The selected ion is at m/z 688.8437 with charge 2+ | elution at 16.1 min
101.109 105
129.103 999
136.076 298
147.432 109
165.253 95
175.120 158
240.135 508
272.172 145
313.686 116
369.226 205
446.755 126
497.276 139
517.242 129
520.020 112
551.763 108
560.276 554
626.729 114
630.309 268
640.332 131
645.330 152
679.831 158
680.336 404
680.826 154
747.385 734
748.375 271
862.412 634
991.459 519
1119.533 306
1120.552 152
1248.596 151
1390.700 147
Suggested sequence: KEKEN[+0.9840]GFSSPPR - 99%
Molecular formula: C59H93N17O21; Theoretical neutral mass: 1375.6732 Da; Error: -0.3 ppm; Cleavages seen: 8 of 11; From protein: DNA topoisomerase 1 (Top1, Q04750); Organism: Mus musculus; Order taken from the database: G6-S9
Peak identities:
101.109 105 a1+
129.103 999 ?
136.076 298 ?
147.432 109 ?
165.253 95 ?
175.120 158 y1+
240.135 508 b2-H2O+
272.172 145 y2+
313.686 116 ?
369.226 205 y3+
446.755 126 ?
497.276 139 b4-H2O+
517.242 129 ?
520.020 112 ?
551.763 108 y10-NH3++
560.276 554 y10++
626.729 114 ?
630.309 268 b5+
640.332 131 ?
645.330 152 ?
679.831 158 precursor-H2O++
680.336 404 precursor-NH3++
680.826 154 ?
747.385 734 y7+
748.375 271 ?
862.412 634 y8+
991.459 519 y9+
1119.533 306 y10+
1120.552 152 ?
1248.596 151 y11+
1390.700 147 ?

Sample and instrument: The biological material was derived from Mus musculus. The sample: strain: B16F10; material: cells; genotype: stable expression of TurboID-MFN2; extract: streptavidin pull-down of biotinylated proteins. The digesting enzyme was trypsin. Spectra from Q Exactive, fragmentation method HCD.